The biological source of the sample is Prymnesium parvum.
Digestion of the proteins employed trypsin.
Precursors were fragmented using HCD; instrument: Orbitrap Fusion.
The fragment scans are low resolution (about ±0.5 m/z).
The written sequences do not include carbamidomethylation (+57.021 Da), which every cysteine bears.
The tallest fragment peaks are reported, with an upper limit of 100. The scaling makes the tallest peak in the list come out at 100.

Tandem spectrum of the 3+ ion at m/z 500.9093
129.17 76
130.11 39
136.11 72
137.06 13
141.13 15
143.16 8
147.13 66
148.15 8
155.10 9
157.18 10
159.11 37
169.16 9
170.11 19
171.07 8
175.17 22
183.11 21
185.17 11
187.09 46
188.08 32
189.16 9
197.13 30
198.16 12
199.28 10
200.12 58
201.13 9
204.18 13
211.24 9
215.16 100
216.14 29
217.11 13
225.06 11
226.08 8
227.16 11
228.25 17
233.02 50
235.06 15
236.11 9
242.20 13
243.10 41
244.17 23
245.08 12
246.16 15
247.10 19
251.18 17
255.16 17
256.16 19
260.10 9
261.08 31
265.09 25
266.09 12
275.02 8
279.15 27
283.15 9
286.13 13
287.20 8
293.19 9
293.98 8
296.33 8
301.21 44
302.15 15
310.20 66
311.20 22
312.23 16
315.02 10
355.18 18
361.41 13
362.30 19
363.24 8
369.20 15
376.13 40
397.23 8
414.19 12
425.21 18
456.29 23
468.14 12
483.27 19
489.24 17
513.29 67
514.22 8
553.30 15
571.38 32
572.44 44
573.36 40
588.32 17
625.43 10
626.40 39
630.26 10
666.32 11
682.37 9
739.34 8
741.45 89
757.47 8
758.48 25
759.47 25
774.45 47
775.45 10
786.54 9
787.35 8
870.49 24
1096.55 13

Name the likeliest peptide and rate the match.
IEYDADQLKDYK
Assignment confidence: 99%
Close rivals: n/a

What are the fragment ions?
147.13 y1, 310.20 y2, 425.21 y3, 553.30 y4, 666.32 y5, 243.10 b2, 129.17 y1-H2O, 293.19 y2-NH3, 215.16 a2, 136.11 imm Y

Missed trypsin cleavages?
1, C-terminal to K9.